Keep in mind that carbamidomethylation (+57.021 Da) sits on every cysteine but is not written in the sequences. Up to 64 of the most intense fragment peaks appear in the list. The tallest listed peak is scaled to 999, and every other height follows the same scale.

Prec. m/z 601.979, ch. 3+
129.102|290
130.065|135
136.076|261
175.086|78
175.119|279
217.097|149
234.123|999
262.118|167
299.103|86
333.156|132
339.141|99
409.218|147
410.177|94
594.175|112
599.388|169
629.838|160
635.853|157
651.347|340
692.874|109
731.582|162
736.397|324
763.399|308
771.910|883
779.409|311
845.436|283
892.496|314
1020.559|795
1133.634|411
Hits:
- NFASNHIQLQK[+114.0429]YAR: confident
Mods: a diglycine remnant of ubiquitin on K11 | Formula: C79H122N26O23 | Matched intensity: 83% | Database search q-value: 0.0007 | Protein's organism: Mus musculus | Stretches of unproven order: Y12-A13
Peak assignments:
| m/z | ion |
|---|---|
| 136.08 | imm. Y |
| 175.12 | y1+ |
| 234.12 | a2+ |
| 262.12 | b2+ |
| 333.16 | b3+ |
| 339.14 | int(SNH) |
| 409.22 | y3+ |
| 410.18 | int(ASNH) |
| 635.85 | y9++ |
| 651.35 | y4+ |
| 692.87 | y10++ |
| 736.40 | y11++ |
| 763.40 | y12-NH3++ |
| 771.91 | y12++ |
| 779.41 | y5+ |
| 845.44 | y13++ |
| 892.50 | y6+ |
| 1020.56 | y7+ |
| 1133.63 | y8+ |

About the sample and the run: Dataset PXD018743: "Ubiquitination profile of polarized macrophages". Sample from Mus musculus. Recorded for this sample: material: macrophages; treatment: lipopolysaccharide; extract: K-ε-GG ubiquitin remnant peptide enrichment. Proteins were cut into peptides with trypsin. Instrument and fragmentation method: Q Exactive, HCD.